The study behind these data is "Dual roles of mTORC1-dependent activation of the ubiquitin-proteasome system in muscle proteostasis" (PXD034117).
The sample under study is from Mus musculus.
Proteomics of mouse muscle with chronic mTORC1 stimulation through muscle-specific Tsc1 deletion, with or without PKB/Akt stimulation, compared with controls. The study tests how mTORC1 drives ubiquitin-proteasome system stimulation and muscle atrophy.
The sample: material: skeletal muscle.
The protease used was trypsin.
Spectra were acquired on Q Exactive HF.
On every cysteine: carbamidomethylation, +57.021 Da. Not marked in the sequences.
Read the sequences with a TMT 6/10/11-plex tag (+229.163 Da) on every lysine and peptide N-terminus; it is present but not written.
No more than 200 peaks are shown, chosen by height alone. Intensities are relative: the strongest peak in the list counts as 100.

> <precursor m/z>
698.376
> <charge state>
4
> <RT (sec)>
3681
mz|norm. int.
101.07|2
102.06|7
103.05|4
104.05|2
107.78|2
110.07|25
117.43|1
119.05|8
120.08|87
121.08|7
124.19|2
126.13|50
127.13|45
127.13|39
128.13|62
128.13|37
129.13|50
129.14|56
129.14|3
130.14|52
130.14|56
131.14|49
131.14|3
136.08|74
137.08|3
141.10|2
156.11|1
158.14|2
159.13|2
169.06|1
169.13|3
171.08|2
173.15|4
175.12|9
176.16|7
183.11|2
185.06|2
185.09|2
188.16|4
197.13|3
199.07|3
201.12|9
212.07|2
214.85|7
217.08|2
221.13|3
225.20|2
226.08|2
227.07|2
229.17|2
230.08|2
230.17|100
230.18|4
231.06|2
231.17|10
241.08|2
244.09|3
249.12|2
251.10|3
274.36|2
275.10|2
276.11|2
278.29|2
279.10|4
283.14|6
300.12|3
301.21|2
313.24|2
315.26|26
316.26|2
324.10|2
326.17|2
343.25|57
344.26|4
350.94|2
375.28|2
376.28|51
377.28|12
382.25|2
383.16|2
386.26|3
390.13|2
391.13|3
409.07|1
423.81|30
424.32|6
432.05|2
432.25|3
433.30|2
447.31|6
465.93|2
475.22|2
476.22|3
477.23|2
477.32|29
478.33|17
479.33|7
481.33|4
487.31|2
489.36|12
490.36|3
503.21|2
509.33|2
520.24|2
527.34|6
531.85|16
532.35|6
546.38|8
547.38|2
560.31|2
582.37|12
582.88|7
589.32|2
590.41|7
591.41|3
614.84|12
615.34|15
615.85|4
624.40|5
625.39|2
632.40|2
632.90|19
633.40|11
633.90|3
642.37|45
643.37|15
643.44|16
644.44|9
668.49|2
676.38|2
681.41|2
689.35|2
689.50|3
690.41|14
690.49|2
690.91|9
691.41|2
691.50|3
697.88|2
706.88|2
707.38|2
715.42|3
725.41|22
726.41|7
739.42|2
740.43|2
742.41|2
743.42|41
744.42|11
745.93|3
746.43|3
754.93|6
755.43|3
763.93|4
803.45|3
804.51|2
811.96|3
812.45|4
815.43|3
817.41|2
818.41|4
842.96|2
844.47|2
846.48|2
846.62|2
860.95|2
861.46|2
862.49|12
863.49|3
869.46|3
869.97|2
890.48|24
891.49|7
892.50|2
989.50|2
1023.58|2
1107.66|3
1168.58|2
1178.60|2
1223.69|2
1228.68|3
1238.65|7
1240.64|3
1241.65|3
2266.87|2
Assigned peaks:
376.28: y1 +K
489.36: y2 +L
846.62: y3 +K
423.81: y3^2+
481.33: y4^2+ +D
531.85: y5^2+ +T
582.37: y6^2+ +T
632.90: y7^2+ +T
690.41: y8^2+ +D
754.93: y9^2+ +E
811.96: y10^2+ +N
869.46: y11^2+ +D
343.25: b1 +I
527.34: b3 +PS
642.37: b4 +D
743.42: b5 +T
890.48: b6 +F
1168.58: b8 +YD
681.41: y8-H2O^2+
745.93: y9-H2O^2+
746.43: y9-NH3^2+
803.45: y10-NH3^2+
860.95: y11-NH3^2+
509.33: b3-H2O
725.41: b5-H2O
315.26: a1
715.42: a5
862.49: a6
185.09: int PS
199.07: int DT-H2O
217.08: int DT
221.13: int TF-CO
226.08: int NE-H2O
230.08: int DN
244.09: int NE
249.12: int TF
251.10: int YD-CO
279.10: int YD
300.12: int PSD
102.06: imm. E
120.08: imm. F
136.08: imm. Y
230.17: whole tag
126.13: tag reporter
127.13: tag reporter
127.13: tag reporter
128.13: tag reporter
128.13: tag reporter
129.13: tag reporter
129.14: tag reporter
129.14: tag reporter
130.14: tag reporter
130.14: tag reporter
131.14: tag reporter
131.14: tag reporter
121.08: imm. F M+1
137.08: imm. Y M+1
231.17: whole tag M+1
316.26: a1 M+1
344.26: b1 M+1
377.28: y1 M+1
424.32: y3^2+ M+1
490.36: y2 M+1
532.35: y5^2+ M+1
582.88: y6^2+ M+1
633.40: y7^2+ M+1
633.90: y7^2+ M+2
643.37: b4 M+1
690.91: y8^2+ M+1
691.41: y8^2+ M+2
726.41: b5-H2O M+1
744.42: b5 M+1
755.43: y9^2+ M+1
812.45: y10^2+ M+1
861.46: y11-NH3^2+ M+1
863.49: a6 M+1
869.97: y11^2+ M+1
891.49: b6 M+1
892.50: b6 M+2
Ranked matches:
1) IPSDTFYDNEDTTTDKLK: 99%
Molecular formula: C115[13C]12H199N24[15N]3O42 | Calculated mass: 2789.4580 Da | Explained intensity: 77% | Cleavages seen: 16 of 17 | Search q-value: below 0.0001 | Residues whose order the peaks leave open: P2-S3